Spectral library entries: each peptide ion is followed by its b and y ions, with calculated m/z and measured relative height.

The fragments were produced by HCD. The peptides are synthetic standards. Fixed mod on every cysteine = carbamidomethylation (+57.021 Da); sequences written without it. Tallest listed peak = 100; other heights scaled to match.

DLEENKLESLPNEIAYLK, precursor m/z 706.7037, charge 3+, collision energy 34
147.113 23 y1
229.118 30 b2
260.197 17 y2
358.161 11 b3
423.260 17 y3
474.263 67 y8^2+
487.203 5 b4
494.297 31 y4
530.805 2 y9^2+
601.246 6 b5
607.381 17 y5
729.341 6 b6
736.424 14 y6
842.425 16 b7
850.467 31 y7
947.520 100 y8
971.468 10 b8
1058.500 17 b9
1147.636 7 y10
1171.584 6 b10
1276.678 6 y11
1389.762 4 y12

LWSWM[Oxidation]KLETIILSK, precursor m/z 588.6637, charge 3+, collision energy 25
147.113 1 y1
234.145 3 y2
300.171 22 b2
347.229 2 y3
387.203 2 b3
460.313 4 y4
545.773 3 b8^2+
573.397 2 y5
596.297 1 b9^2+
596.354 5 y10^2+
674.445 6 y6
689.394 6 y11^2+
732.910 100 y12^2+
803.487 6 y7
825.950 17 y13^2+
916.571 2 y8
1044.666 1 y9

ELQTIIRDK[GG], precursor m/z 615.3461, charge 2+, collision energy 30
243.134 8 b2
261.156 7 y1
371.193 12 b3
376.183 9 y2
379.730 1 y5^2+
472.240 8 b4
485.272 29 b8^2+
494.283 6 y7^2+
532.284 38 y3
550.825 2 y8^2+
585.324 2 b5
645.368 97 y4
758.452 54 y5
854.509 7 b7
859.500 100 y6
969.536 10 b8
987.558 44 y7

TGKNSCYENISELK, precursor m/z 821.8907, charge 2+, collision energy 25
147.113 40 y1
159.076 3 b2
260.197 83 y2
287.171 67 b3
389.239 17 y3
401.214 63 b4
476.271 81 y4
488.246 24 b5
527.717 5 b9^2+
584.259 5 b10^2+
589.356 17 y5
648.277 15 b6
692.296 17 b12^2+
703.398 41 y6
742.856 90 y12^2+
748.838 16 b13^2+
771.367 38 y13^2+
811.340 19 b7
832.441 37 y7
940.383 21 b8
995.504 37 y8
1054.426 11 b9
1155.535 40 y9
1167.510 34 b10
1242.567 77 y10
1254.542 7 b11
1356.610 100 y11
1383.584 42 b12
1496.669 14 b13

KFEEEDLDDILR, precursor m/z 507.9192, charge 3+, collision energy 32
175.119 25 y1
276.171 7 b2
288.203 36 y2
316.174 1 y5^2+
401.287 41 y3
405.213 8 b3
516.314 66 y4
534.256 11 b4
631.341 100 y5
663.298 13 b5
744.425 10 y6
778.325 89 b6
859.452 6 y7
891.409 6 b7
1006.436 3 b8
1121.463 5 b9

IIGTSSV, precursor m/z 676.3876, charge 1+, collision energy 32
118.086 8 y1
205.118 63 y2
227.175 100 b2
284.197 52 b3
292.150 49 y3
385.245 35 b4
393.198 17 y4
450.219 37 y5
472.277 8 b5
563.304 27 y6

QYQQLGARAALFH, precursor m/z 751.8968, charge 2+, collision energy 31
156.077 100 y1
292.129 14 b2
303.145 30 y2
416.229 6 y3
420.188 10 b3
508.767 3 b9^2+
544.286 5 b10^2+
548.246 4 b4
606.336 9 y11^2+
674.362 6 b12^2+
687.867 4 y12^2+
714.405 3 y6
785.442 4 y7
842.463 25 y8
955.547 10 y9
1083.606 15 y10
1087.564 6 b10
1200.648 14 b11
1211.664 12 y11
1347.717 28 b12

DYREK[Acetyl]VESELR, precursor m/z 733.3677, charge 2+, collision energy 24
175.119 3 y1
288.203 13 y2
504.278 4 y4
594.323 1 y9^2+
675.854 100 y10^2+
902.494 1 y7
962.458 4 b7
1031.537 2 y8
1178.532 11 b9
1291.616 2 b10

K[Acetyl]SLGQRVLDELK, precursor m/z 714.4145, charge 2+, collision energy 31
147.113 50 y1
258.145 14 b2
260.197 49 y2
356.709 2 b6^2+
371.229 27 b3
389.239 23 y3
406.243 5 b7^2+
428.250 1 b4
462.785 4 b8^2+
504.266 12 y4
520.298 26 b9^2+
584.820 33 b10^2+
585.846 8 y10^2+
617.350 6 y5
629.362 7 y11^2+
641.362 5 b11^2+
712.410 8 b6
716.419 3 y6
811.478 9 b7
872.520 5 y7
924.562 20 b8
1000.579 3 y8
1039.589 82 b9
1057.600 16 y9
1168.632 100 b10
1170.684 11 y10
1257.716 10 y11
1281.716 48 b11

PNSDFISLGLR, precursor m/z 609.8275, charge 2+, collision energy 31
175.119 39 y1
212.103 72 b2
288.203 7 y2
299.135 21 b3
345.224 20 y3
414.162 25 b4
458.309 13 y4
545.341 80 y5
561.230 12 b5
561.301 5 y10^2+
658.425 51 y6
674.314 3 b6
805.493 67 y7
920.520 33 y8
1007.552 100 y9
1121.595 82 y10